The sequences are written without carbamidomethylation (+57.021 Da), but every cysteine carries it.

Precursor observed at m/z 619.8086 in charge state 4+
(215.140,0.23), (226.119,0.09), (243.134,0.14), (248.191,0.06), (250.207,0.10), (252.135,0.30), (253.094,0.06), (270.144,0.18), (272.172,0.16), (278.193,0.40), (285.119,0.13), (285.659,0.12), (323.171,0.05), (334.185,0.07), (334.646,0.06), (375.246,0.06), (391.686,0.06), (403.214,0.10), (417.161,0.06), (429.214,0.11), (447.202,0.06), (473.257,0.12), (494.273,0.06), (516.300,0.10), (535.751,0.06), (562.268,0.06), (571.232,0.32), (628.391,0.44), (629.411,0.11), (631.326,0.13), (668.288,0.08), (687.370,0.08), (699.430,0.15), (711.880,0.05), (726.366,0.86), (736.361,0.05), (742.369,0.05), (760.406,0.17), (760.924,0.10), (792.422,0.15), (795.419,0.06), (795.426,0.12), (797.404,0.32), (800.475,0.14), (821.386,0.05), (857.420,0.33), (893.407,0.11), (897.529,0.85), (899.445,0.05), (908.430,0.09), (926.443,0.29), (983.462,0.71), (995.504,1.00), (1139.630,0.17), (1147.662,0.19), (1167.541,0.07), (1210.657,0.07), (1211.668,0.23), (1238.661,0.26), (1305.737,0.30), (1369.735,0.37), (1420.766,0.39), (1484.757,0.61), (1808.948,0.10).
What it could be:
1. SR[Label:13C(6)]S[Phospho]PGPPQVDGTPTM[Oxidation]SLER[Label:13C(6)]PPR[Label:13C(6)] - likely
2. S[Phospho]R[Label:13C(6)]SPGPPQVDGTPTM[Oxidation]SLER[Label:13C(6)]PPR[Label:13C(6)] - long shot
The peaks do not settle the modification site.
From protein: Phosphoinositide 3-kinase adapter protein 1 (PIK3AP1, Q6ZUJ8) | Location: 757-778 | Protein's organism: Homo sapiens | Neutral mass: 2475.205 Da
Ions assigned, assuming the first: internal PGP (252.135), y2 (278.193), b6-H3PO4++ (285.659), internal PPQ (323.171), b7-H3PO4++ (334.185), b6++ (334.646), y3 (375.246), b3 (417.161), b8++ (447.202), b5-H3PO4 (473.257), b5 (571.232), b6 (668.288), y19+++ (687.370), y14++ (792.422), b8-H3PO4 (795.419), b8 (893.407), y10-CH4SO (1147.662), y10 (1211.668), y12-CH4SO (1305.737), y12 (1369.735), y13-CH4SO (1420.766), y13 (1484.757), y16 (1808.948)

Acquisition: Taxonomy: Homo sapiens. Protease for the digest: trypsin. The mass spectrometer was Q Exactive HF-X. Note that fragments of known charge are reported as if singly charged.